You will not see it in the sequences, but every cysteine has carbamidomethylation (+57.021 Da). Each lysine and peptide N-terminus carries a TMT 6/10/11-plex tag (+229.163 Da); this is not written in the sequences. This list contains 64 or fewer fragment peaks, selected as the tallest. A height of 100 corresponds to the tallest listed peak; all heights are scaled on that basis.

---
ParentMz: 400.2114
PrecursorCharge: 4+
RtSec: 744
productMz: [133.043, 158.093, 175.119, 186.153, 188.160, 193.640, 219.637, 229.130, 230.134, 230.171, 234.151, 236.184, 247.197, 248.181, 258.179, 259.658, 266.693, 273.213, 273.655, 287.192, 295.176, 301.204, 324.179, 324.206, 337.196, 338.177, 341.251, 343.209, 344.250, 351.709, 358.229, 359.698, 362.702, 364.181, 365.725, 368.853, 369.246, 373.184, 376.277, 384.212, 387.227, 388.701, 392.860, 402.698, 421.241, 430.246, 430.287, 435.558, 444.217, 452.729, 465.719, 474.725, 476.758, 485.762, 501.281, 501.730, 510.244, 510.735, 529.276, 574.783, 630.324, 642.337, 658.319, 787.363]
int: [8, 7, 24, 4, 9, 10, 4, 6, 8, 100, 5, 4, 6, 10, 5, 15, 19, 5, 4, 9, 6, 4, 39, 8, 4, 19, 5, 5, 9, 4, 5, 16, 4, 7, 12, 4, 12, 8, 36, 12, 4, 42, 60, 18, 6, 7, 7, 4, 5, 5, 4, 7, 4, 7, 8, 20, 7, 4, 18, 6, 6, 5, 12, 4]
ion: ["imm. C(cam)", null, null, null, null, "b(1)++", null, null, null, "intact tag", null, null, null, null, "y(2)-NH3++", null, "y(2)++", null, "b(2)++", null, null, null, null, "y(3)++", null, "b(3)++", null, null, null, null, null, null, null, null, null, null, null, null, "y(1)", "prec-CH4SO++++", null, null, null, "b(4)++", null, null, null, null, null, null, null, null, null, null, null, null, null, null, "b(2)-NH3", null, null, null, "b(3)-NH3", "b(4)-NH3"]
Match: RCEEM(+15.99)DRK
ID confidence: 99%
Other contenders: none
Molecular formula: C58[13C]8H114N18[15N]2O21S2
Error: +2.9 ppm
Explained intensity: 36%
Backbone bonds with an ion: 7 of 7
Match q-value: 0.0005
Protein match: V-type proton ATPase 116 kDa subunit a 1 (Atp6v0a1, Q9Z1G4)
Protein's organism: Mus musculus
Measured neutral mass: 1596.816 Da

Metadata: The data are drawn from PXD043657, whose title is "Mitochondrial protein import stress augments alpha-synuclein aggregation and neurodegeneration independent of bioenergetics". Sample organism: Mus musculus. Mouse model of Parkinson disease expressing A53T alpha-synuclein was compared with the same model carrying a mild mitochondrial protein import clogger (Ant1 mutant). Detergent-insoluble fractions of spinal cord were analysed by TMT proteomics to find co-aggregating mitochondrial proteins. The sample: material: spinal cord, Triton X-100 insoluble fraction; extract: 0.5% Triton X-100 insoluble fraction. Proteolysis: trypsin. The mass spectrometer used for acquisition was Orbitrap Fusion Lumos.